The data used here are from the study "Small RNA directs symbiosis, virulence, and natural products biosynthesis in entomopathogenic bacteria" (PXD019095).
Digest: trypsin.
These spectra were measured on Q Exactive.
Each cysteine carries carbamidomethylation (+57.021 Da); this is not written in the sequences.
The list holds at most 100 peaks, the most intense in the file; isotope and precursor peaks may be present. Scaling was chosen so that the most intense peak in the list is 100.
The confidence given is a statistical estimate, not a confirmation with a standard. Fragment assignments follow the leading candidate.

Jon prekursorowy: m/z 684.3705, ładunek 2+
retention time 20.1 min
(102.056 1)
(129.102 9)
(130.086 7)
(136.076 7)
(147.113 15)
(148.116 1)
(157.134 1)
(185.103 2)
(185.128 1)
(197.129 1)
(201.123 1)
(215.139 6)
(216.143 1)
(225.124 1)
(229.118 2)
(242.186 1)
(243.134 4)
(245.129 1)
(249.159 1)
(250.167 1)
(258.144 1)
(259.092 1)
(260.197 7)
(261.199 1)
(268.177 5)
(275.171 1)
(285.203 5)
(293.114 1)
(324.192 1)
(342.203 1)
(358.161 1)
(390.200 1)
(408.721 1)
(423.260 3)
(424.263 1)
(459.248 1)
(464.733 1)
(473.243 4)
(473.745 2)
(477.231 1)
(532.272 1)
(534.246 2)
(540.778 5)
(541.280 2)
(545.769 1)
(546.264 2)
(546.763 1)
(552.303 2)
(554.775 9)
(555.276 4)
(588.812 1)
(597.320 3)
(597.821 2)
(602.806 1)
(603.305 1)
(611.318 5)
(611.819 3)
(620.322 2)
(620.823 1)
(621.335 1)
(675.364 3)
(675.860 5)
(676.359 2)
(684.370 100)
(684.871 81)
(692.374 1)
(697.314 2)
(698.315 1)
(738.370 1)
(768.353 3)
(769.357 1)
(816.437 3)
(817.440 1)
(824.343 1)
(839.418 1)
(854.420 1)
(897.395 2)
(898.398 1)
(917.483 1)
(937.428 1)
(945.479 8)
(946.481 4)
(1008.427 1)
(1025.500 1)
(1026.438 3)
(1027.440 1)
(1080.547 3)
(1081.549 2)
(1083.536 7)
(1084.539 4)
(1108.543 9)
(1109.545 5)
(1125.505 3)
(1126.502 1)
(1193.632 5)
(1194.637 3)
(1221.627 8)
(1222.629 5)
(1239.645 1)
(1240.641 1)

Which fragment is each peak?
y1: 147.113
y2: 260.197
y3: 423.260
y4: 552.303
y6: 738.370
y7: 839.418
y9: 1083.536
y10: 1239.645
y10 2+: 620.322
b2: 285.203
b7: 816.437
b7 2+: 408.721
b8: 945.479
b8 2+: 473.243
b9: 1108.543
b9 2+: 554.775
b10: 1221.627
b10 2+: 611.318
y1-H2O: 129.102
y1-NH3: 130.086
y2-H2O: 242.186
b2-NH3: 268.177
b8-NH3 2+: 464.733
b9-H2O 2+: 545.769
b9-NH3 2+: 546.264
b10-NH3 2+: 602.806
a8: 917.483
a9: 1080.547
a10: 1193.632
precursor-H2O 2+: 675.364
precursor-NH3 2+: 675.860
precursor 2+: 684.370
internal-PF: 245.129
internal-EE: 259.092
internal-EY: 293.114
immonium E: 102.056
immonium Y: 136.076
y1 M+1: 148.116
y2 M+1: 261.199
y3 M+1: 424.263
b8 2+ M+1: 473.745
b9-NH3 2+ M+1: 546.763
b9 2+ M+1: 555.276
b10-NH3 2+ M+1: 603.305
b10 2+ M+1: 611.819
y10 2+ M+1: 620.823
precursor-NH3 2+ M+1: 676.359
precursor 2+ M+1: 684.871
b7 M+1: 817.440
b8 M+1: 946.481
a9 M+1: 1081.549
y9 M+1: 1084.539
b9 M+1: 1109.545
a10 M+1: 1194.637
b10 M+1: 1222.629
y10 M+1: 1240.641

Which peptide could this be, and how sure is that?
1. KRPFTGEEYLK - very strong